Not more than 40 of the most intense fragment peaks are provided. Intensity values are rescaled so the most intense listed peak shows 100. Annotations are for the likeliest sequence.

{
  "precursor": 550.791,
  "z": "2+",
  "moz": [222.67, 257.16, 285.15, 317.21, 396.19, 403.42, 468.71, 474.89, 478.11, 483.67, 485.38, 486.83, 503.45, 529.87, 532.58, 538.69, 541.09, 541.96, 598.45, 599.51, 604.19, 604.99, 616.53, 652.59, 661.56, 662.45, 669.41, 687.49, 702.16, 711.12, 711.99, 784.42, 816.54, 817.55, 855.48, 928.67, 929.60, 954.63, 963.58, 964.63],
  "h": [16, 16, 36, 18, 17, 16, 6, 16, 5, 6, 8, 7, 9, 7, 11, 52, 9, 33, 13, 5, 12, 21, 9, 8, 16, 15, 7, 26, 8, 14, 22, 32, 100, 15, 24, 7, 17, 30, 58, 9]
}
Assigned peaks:
317.21,y3 +AVK
503.45,y5 +AD
616.53,y6 +I
687.49,y7 +A
816.54,y8 +E
963.58,y9 +F
285.15,b2 +HF
669.41,b6
784.42,b7 +D
855.48,b8 +A
954.63,b9 +V
396.19,b3-H2O
257.16,a2
485.38,b4 or y5-H2O
598.45,b5 or y6-H2O
541.96,precursor-H2O(2+)
817.55,y8 iso1
964.63,y9 iso1
Assignment: HFEAIADAVK (very strong)
PTMs: none
Elemental formula: C50H77N13O15
Calculated mass: 1099.5662 Da
Bond coverage: 9 of 9
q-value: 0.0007
From protein: 4-hydroxy-tetrahydrodipicolinate synthase (dapA, A6QGU6)
Protein positions: 120-129
Measured neutral mass: 1099.567 Da

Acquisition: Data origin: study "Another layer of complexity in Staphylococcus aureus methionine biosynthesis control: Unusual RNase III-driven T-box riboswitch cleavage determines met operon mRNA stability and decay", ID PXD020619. Origin (species): Staphylococcus aureus subsp. aureus str. Newman. Recorded for this sample: strain: Newman; material: cells; medium: chemically defined medium without methionine; treatment: methionine addition after methionine deprivation; dose: 10 mM methionine. Proteins were proteolysed with trypsin. Fragment tolerance: 0.5 m/z.